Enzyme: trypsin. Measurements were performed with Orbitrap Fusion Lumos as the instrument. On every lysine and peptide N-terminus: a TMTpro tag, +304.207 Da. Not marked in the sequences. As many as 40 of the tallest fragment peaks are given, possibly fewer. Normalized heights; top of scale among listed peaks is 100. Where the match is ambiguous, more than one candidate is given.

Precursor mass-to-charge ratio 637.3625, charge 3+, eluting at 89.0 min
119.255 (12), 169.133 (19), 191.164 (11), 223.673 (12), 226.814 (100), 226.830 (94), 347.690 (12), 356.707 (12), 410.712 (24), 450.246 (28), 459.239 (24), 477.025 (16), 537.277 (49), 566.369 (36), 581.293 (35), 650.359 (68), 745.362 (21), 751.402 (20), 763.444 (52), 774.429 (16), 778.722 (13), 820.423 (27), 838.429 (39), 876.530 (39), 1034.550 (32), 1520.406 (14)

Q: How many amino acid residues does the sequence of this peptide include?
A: Its length is 15 residues.

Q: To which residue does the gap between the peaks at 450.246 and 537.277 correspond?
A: With a residue mass of 87.032, serine (S) matches the gap of 87.031.

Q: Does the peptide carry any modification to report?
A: Yes. Mods: oxidation on M1.

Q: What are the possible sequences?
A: M(ox)ELGSPVILISAFGR
Estimated probability: 0.99

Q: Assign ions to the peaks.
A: 450.246 [y4] | 537.277 [y5] | 650.359 [y6] | 763.444 [y7] | 876.530 [y8] | 581.293 [b2] | 751.402 [b4] | 838.429 [b5] | 1034.550 [b7] | 774.429 [b5-CH4SO] | 820.423 [b5-H2O]